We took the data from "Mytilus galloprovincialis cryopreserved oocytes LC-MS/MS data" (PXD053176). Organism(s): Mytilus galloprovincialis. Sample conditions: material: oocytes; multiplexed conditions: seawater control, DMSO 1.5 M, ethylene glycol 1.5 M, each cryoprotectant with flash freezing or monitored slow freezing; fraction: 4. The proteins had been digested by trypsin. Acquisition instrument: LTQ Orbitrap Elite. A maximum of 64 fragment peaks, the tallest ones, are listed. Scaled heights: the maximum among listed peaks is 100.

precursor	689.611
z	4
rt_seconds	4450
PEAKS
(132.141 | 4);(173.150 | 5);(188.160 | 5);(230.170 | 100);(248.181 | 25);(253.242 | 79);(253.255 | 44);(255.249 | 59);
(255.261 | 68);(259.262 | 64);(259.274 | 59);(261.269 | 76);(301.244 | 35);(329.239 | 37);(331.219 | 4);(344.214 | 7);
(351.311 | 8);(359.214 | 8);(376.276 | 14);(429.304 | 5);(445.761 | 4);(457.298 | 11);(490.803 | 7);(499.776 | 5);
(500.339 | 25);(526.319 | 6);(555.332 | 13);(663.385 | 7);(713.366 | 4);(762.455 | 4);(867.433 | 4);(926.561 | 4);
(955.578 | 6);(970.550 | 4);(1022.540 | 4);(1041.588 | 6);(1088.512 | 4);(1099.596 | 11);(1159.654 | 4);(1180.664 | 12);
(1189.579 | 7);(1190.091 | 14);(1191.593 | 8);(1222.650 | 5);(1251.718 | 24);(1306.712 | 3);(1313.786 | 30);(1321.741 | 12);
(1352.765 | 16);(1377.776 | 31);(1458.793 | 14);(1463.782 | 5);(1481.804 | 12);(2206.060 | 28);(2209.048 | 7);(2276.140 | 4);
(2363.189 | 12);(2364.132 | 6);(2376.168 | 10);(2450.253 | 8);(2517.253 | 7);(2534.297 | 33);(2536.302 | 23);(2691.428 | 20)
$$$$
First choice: (+229.16)-VPEATRDEM(+15.99)ETAAESC(+57.02)K(+229.16)K(+229.16)
Confidence in the match: very strong
Lower-ranked matches: none
PTMs: a TMT 6/10/11-plex tag on the N-terminus, oxidation on M9, carbamidomethylation on C16, a TMT 6/10/11-plex tag on K17 and a TMT 6/10/11-plex tag on K18
Elemental formula: C106[13C]12H198N27[15N]3O40S2
Theoretical neutral mass: 2754.4137 Da
Intensity explained: 25%
Bonds covered: 9 of 17
Protein match: Aldehyde dehydrogenase domain-containing protein (MGAL_10B070901, A0A8B6EUV2)
Neutral mass: 2754.415 Da
Order not fixed by the main ion series: P2-E3, A4-D7, E8-M9, A13-E14, S15-K17
Peak annotations:
m/z 230.170: tag ion
m/z 301.244: a(1)
m/z 329.239: b(1)
m/z 376.276: y(1)
m/z 490.803: y(4)++
m/z 499.776: b(7)++
m/z 555.332: b(3)
m/z 1180.664: y(6)
m/z 1251.718: y(7)
m/z 1352.765: y(8)
m/z 1463.782: y(9)-H2O
m/z 1481.804: y(9)
m/z 2363.189: y(17)-CH4SO